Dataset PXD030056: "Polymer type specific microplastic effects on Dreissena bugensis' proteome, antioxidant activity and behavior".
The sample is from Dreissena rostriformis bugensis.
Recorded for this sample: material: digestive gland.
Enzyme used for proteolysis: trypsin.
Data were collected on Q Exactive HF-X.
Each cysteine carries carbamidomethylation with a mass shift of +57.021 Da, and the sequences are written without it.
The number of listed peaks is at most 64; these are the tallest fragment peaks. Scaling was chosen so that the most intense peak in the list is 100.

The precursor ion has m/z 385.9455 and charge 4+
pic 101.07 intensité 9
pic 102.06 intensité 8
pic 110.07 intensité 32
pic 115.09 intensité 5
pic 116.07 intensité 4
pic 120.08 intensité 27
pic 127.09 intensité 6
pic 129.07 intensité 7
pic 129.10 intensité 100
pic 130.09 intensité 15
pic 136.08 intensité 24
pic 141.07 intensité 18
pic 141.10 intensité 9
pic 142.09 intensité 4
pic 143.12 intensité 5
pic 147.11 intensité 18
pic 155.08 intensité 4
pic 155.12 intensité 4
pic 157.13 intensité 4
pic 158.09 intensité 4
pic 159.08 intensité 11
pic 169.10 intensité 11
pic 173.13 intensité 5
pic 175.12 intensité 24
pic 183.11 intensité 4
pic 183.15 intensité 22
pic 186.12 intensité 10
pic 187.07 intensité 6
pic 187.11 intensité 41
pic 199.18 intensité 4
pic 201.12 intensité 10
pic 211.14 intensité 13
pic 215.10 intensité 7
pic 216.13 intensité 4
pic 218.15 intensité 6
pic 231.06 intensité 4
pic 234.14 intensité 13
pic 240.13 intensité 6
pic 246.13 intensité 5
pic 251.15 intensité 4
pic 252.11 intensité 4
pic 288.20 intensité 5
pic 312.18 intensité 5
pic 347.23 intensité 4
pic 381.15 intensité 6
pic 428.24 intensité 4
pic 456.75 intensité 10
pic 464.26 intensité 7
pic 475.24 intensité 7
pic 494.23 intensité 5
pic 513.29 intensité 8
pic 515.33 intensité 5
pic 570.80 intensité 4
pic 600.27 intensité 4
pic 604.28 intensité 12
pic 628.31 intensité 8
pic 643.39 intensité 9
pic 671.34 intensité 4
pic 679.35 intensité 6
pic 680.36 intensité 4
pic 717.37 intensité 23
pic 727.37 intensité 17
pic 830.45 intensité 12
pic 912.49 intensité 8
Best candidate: ADVDDLGKGGHELSK
Confidence: very strong, 99%
PTMs: none
Formula: C64H105N19O25
Calculated monoisotopic mass: 1539.7529 Da
Matched intensity: 40%
Backbone bonds with an ion: 10 of 14
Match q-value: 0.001
Protein match: Superoxide dismutase [Cu-Zn] (DPMN_042836, A0A9D4CZC2)
Location: 121-135
Precursor neutral mass: 1539.753 Da
Peptide ends: one end was not made by the enzyme
Marked peaks:
m/z 147.11: y1
m/z 234.14: y2
m/z 347.23: y3
m/z 727.37: y7
m/z 428.24: y8++
m/z 912.49: y9
m/z 456.75: y9++
m/z 513.29: y10++
m/z 570.80: y11++
m/z 628.31: y12++
m/z 187.07: b2
m/z 129.10: y1-H2O
m/z 130.09: y1-NH3
m/z 216.13: y2-H2O
m/z 159.08: a2
m/z 252.11: internal GGH
m/z 381.15: internal GGHE
m/z 102.06: imm. E
m/z 110.07: imm. H